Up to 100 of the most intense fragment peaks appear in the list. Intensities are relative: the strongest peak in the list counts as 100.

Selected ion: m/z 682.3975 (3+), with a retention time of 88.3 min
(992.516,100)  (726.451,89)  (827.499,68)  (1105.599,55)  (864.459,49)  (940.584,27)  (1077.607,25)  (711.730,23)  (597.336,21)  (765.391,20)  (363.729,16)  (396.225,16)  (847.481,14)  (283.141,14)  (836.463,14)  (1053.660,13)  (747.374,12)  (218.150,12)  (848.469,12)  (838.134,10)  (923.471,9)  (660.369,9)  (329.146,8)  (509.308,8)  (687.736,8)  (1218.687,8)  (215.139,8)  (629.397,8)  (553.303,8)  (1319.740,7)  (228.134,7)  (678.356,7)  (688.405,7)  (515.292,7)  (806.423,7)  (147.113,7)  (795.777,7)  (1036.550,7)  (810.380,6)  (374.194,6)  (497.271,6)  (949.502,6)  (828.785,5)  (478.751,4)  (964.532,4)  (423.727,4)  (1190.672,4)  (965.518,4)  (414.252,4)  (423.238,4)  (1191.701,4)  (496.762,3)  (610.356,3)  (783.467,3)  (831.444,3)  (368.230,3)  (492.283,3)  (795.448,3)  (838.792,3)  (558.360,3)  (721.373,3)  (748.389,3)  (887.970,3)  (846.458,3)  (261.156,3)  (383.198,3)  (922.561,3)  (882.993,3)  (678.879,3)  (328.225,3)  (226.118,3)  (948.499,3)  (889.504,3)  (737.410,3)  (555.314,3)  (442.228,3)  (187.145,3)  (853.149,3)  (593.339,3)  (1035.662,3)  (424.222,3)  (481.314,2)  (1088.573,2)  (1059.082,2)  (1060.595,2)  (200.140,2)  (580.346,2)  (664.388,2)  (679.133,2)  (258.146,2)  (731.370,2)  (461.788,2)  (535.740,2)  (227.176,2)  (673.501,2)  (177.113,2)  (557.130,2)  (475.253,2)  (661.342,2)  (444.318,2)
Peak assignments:
147.11 → y1
218.15 → y2
444.32 → y4
558.36 → y5
629.40 → y6
726.45 → y7
363.73 → y7^2+
827.50 → y8
414.25 → y8^2+
940.58 → y9
1053.66 → y10
515.29 → b4
678.36 → b5
765.39 → b6
383.20 → b6^2+
864.46 → b7
992.52 → b8
496.76 → b8^2+
1105.60 → b9
553.30 → b9^2+
1218.69 → b10
1319.74 → b11
660.37 → b11^2+
200.14 → y2-H2O
461.79 → y9-H2O^2+
1035.66 → y10-H2O
747.37 → b6-H2O
374.19 → b6-H2O^2+
423.73 → b7-H2O^2+
424.22 → b7-NH3^2+
1088.57 → b9-NH3
836.46 → a7
1077.61 → a9
187.15 → int TL-CO
215.14 → int TL
227.18 → int LL
228.13 → int VQ
283.14 → int PAN
328.23 → int LLT
396.23 → int PANL
509.31 → int PANLL
580.35 → int PANLLA
Putative peptide: (carb)-TTLRYSVQLLTPANLLAK
Assignment confidence: 0.99
PTMs: carbamylation on the N-terminus; Formula: C92H157N25O27; Calculated monoisotopic mass: 2044.1681 Da; Protein match: RuvB-like 1 (RUVBL1, Q9Y265); Taxon: Homo sapiens; Neutral mass: 2044.171 Da

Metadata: Sample organism: Homo sapiens. Conditions of this sample: strain: U2OS; treatment: untreated; time: 0 h; extract: His10-SUMO-2 conjugate purification (denaturing). Cleavage enzyme: trypsin. MS2 fragmentation method: HCD.